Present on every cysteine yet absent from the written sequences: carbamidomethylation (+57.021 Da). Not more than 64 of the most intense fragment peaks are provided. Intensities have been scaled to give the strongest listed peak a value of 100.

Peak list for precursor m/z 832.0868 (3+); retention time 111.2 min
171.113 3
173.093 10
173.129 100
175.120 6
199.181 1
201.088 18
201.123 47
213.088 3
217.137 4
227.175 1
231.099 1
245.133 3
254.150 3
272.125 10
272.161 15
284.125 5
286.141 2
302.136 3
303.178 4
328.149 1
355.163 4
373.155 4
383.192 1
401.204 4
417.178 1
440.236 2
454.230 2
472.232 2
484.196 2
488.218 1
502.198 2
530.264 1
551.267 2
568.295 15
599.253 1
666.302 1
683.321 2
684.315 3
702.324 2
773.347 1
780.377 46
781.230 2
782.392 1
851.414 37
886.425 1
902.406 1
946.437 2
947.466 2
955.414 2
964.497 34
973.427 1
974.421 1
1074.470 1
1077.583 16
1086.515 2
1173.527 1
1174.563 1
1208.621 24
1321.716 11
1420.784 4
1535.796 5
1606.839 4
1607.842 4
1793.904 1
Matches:
#1 TVAEATEWADVIMILAPDQHQR, 99%
Modified residues: none; Chemical formula: C109H172N30O35S; Calculated mass: 2493.2322 Da; Mass error: +2.5 ppm; Intensity explained: 94%; Bonds covered: 18 of 21; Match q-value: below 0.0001; Source protein: Ketol-acid reductoisomerase (ilvC, A0ACD4B1R5); Protein positions: 67-88; Order not shown by the fragments: T1-V2, A5-E7
Fragment annotation: [(175.120, "y1"), (303.178, "y2"), (440.236, "y3"), (568.295, "y4"), (683.321, "y5"), (780.377, "y6"), (851.414, "y7"), (964.497, "y8"), (1077.583, "y9"), (1208.621, "y10"), (1321.716, "y11"), (1420.784, "y12"), (1535.796, "y13"), (1606.839, "y14"), (201.123, "b2"), (272.161, "b3"), (401.204, "b4"), (702.324, "b7"), (1074.470, "b10"), (1173.527, "b11"), (551.267, "y4-NH3"), (666.302, "y5-NH3"), (947.466, "y8-NH3"), (254.150, "b3-H2O"), (383.192, "b4-H2O"), (454.230, "b5-H2O"), (684.315, "b7-H2O"), (1793.904, "b17-H2O"), (173.129, "a2"), (171.113, "internal VA"), (173.093, "internal AT"), (199.181, "internal IL-CO"), (201.088, "internal AE"), (213.088, "internal PD"), (217.137, "internal IM-CO"), (227.175, "internal IL"), (231.099, "internal TE"), (245.133, "internal IM"), (272.125, "internal AEA"), (284.125, "internal APD"), (286.141, "internal ADV"), (302.136, "internal EAT"), (417.178, "internal TEW"), (488.218, "internal ATEW"), (502.198, "internal EWAD"), (1607.842, "y14 iso1")]

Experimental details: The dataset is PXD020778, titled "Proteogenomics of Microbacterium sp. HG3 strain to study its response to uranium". The biological source of the sample is Microbacterium sp. Recorded for this sample: strain: HG3. Enzyme used for proteolysis: trypsin. The experiment used Q Exactive HF as its mass spectrometer.